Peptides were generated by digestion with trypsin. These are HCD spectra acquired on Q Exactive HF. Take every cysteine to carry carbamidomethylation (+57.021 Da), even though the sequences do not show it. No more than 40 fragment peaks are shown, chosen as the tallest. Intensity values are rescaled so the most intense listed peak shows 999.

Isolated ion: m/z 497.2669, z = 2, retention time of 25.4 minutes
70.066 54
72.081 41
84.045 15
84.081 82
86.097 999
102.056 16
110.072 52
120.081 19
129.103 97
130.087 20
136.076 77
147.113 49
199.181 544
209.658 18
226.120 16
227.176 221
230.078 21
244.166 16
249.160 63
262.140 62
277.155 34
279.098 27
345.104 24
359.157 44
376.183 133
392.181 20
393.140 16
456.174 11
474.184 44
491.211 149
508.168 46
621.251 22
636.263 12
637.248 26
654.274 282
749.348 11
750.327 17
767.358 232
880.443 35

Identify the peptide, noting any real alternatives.
LLIYDNDK - very high

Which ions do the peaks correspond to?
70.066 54 none
72.081 41 none
84.045 15 none
84.081 82 K-NH3 immonium
86.097 999 L/I immonium
102.056 16 none
110.072 52 none
120.081 19 none
129.103 97 y1-H2O
130.087 20 y1-NH3
136.076 77 Y immonium
147.113 49 y1
199.181 544 a2
209.658 18 none
226.120 16 none
227.176 221 b2
230.078 21 int(DN)
244.166 16 none
249.160 63 int(IY-CO)
262.140 62 y2
277.155 34 int(IY)
279.098 27 int(YD)
345.104 24 int(DND)
359.157 44 y3-NH3
376.183 133 y3
392.181 20 int(IYD)
393.140 16 int(YDN)
456.174 11 none
474.184 44 y4-NH3
491.211 149 y4
508.168 46 int(YDND)
621.251 22 none
636.263 12 y5-H2O
637.248 26 y5-NH3
654.274 282 y5
749.348 11 y6-H2O
750.327 17 y6-NH3
767.358 232 y6
880.443 35 y7

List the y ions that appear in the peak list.
y1, y2, y3, y4, y5, y6 and y7.

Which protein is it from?
Ig-like domain-containing protein (A0A452QHI1, Ursus americanus), residues 66 to 73 (other genes whose proteins hold it: 1).

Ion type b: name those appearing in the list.
b2.

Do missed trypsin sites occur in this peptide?
Zero.